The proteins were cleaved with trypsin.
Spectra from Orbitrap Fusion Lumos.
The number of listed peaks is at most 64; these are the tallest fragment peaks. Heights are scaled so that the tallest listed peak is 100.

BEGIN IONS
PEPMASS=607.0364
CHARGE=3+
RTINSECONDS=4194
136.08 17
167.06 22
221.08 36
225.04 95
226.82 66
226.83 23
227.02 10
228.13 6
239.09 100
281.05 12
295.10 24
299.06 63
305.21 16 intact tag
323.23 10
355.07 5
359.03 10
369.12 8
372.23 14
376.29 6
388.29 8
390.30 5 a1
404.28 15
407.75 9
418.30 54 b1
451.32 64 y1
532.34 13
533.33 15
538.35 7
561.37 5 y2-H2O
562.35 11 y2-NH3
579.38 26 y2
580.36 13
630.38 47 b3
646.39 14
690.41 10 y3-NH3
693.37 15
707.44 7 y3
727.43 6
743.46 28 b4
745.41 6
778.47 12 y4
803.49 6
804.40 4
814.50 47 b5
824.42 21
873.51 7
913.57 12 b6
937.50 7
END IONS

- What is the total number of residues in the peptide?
  The peptide is 11 residues long.

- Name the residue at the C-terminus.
  K, lysine.

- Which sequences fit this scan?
  [+304.2071]-LPDLAVQAQQK[+304.2071], 0.99

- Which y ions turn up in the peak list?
  y1, y2, y3 and y4.